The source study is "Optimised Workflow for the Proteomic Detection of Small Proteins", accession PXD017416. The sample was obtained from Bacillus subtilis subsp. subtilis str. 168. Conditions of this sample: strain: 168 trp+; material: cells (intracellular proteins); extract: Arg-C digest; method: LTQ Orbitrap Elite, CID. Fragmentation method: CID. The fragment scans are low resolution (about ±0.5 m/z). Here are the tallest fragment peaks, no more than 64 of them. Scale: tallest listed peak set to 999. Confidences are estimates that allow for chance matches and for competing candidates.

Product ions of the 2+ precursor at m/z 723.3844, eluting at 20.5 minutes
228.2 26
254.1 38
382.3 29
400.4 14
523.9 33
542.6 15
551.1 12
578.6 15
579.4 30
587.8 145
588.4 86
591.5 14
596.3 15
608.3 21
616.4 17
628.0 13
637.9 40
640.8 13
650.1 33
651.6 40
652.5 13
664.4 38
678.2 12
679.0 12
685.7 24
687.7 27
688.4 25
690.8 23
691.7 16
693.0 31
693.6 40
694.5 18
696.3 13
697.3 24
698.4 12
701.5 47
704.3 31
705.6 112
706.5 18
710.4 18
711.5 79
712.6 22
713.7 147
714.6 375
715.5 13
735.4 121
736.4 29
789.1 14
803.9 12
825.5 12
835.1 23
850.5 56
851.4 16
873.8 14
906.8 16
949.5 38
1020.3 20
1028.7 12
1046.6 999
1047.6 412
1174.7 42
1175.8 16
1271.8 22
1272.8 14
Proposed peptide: ATVKPVDASSLSDR [near certain, 99%]
PTMs: none
Chemical formula: C60H104N18O23
Explained intensity: 69%
Backbone bonds with an ion: 7 of 13
Protein match: Uncharacterized lipoprotein YcdA (ycdA, O34538)
Position in protein: 266-279
Protein's organism: Bacillus subtilis
Specificity: one end was not made by the enzyme
Fragment ions: y10 (1046.6), y10 M+1 (1047.6), prec-H2O(2+) (714.6), y11(2+) (587.8), y7 (735.4), b7 (711.5), y8 (850.5), y11 (1174.7), y9 (949.5), b3-H2O (254.1), y6 (664.4), y10(2+) (523.9), b6-NH3 (579.4), y7 M+1 (736.4), b4-H2O (382.3), b7 M+1 (712.6), b13 (1271.8), y11 M+1 (1175.8), y8 M+1 (851.4), b13 M+1 (1272.8)